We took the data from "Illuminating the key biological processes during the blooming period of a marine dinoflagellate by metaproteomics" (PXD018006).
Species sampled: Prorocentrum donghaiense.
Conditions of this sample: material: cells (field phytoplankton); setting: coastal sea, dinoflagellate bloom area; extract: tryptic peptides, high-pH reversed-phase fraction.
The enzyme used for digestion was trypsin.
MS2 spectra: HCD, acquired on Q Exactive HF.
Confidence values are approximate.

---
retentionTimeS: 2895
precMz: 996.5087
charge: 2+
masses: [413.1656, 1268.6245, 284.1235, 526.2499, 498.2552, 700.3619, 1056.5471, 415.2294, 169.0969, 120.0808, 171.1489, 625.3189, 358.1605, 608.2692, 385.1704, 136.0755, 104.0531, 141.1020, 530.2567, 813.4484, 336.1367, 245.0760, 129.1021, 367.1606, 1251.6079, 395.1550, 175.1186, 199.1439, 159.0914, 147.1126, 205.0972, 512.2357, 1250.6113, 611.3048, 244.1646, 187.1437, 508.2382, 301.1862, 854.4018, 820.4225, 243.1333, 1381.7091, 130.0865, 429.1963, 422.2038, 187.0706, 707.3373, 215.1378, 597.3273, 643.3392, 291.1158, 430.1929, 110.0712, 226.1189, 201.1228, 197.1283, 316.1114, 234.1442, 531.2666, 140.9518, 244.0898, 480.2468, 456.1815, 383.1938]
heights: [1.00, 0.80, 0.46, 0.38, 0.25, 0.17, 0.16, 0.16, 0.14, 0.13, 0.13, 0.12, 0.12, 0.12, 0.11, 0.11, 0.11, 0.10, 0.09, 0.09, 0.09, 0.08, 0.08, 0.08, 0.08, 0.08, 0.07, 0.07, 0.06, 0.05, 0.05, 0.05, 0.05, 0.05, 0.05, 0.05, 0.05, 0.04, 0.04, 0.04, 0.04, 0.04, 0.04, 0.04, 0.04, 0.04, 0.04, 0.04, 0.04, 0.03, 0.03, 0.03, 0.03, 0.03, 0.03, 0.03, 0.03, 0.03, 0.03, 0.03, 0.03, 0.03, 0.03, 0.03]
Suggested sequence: no confident match